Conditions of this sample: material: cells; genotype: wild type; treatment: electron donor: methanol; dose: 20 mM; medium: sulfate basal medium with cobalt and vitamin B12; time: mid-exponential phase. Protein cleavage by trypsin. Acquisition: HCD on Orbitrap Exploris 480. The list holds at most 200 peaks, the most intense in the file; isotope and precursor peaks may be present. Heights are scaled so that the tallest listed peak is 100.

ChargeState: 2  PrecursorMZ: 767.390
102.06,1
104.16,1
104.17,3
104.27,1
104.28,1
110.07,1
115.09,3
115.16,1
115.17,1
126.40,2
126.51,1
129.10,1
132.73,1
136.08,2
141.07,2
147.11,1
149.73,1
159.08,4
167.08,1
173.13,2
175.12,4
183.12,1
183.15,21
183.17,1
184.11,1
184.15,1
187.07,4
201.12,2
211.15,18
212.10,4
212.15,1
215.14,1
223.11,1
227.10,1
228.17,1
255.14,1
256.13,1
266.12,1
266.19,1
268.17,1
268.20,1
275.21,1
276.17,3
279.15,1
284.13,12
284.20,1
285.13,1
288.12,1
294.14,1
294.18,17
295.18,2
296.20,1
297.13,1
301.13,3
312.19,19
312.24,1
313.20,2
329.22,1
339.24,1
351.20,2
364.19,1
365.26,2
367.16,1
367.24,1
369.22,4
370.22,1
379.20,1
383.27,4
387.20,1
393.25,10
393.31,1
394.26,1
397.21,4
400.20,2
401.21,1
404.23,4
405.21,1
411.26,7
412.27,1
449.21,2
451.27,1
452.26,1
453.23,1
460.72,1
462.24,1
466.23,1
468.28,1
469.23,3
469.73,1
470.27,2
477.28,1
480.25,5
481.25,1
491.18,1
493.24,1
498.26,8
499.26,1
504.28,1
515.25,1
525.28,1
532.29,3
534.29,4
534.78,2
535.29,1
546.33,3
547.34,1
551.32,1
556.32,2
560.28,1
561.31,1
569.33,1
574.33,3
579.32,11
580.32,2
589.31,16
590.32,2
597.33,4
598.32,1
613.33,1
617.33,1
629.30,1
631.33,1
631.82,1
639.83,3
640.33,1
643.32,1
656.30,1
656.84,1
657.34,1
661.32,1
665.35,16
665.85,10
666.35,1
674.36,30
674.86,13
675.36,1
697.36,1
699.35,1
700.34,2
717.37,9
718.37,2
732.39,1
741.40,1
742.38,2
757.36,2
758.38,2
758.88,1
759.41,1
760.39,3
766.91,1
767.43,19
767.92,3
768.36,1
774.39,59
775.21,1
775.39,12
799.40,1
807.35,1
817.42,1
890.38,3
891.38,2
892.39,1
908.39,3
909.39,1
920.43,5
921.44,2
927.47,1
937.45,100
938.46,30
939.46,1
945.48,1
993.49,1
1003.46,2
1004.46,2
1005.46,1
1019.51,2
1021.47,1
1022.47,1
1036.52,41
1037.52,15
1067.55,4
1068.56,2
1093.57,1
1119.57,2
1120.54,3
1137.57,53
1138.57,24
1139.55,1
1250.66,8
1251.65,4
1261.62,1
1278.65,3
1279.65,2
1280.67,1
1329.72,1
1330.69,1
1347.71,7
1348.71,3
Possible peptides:
  GEPLTVYGQGQQTR (confidence 0.99)
Modifications: none | Chemical formula: C65H104N20O23 | Backbone bonds with an ion: 12 of 13 | Precursor neutral mass: 1532.765 Da | Residues the ladder does not order: G1-E2
Explained peaks: y8 = 937.45 | y7 = 774.39 | y10 = 1137.57 | y9 = 1036.52 | y12++ = 674.36 | y8 isotope = 938.46 | y10 isotope = 1138.57 | int(PL-CO) = 183.15 | int(PLT) = 312.19 | int(PL) = 211.15 | int(PLT-H2O) = 294.18 | y5 = 589.31 | y12-H2O++ = 665.35 | y9 isotope = 1037.52 | y12++ isotope = 674.86 | y7 isotope = 775.39 | b3 = 284.13 | b6-H2O = 579.32 | y12-H2O++ isotope = 665.85 | y6 = 717.37 | y11 = 1250.66 | b5 = 498.26 | int(PLTV) = 411.26 | y12 = 1347.71 | b5-H2O = 480.25 | y8-NH3 = 920.43 | b6 = 597.33 | b2 = 187.07 | y1 = 175.12 | b4 = 397.21 | y3 = 404.23 | a2 = 159.08 | y12 isotope = 1348.71 | int(PLTVY) = 574.33 | b7 = 760.39 | y2 = 276.17 | y8++ = 469.23 | y10-NH3 = 1120.54 | y4 = 532.29 | y6 isotope = 718.37 | b6-H2O isotope = 580.32 | y7-NH3 = 757.36 | b7-H2O = 742.38 | a5 = 470.27 | int(TV-CO) = 173.13 | y8-NH3 isotope = 921.44 | int(PLT-H2O) isotope = 295.18 | y9-NH3 = 1019.51 | int(TV) = 201.12 | int(PLT) isotope = 313.20 | y6-NH3 = 700.34 | Y immonium = 136.08 | y10-H2O = 1119.57 | y12-H2O++ 2nd isotope = 666.35 | b5 isotope = 499.26 | int(PLTV) isotope = 412.27 | int(PL) isotope = 212.15 | a3 = 256.13 | b4-H2O = 379.20 | y8 2nd isotope = 939.46 | y8++ isotope = 469.73 | E immonium = 102.06 | b5-H2O isotope = 481.25 | int(TVY) = 364.19 | y10-H2O++ = 560.28 | int(PL-CO) isotope = 184.15 | b3 isotope = 285.13 | int(LT) = 215.14 | b8-H2O = 799.40 | b8 = 817.42 | y12++ 2nd isotope = 675.36 | b9 = 945.48 | int(LTVY) = 477.28 | b9-H2O = 927.47 | y12-NH3 = 1330.69 | int(EP) = 227.10 | y8-NH3++ = 460.72 | b3-H2O = 266.12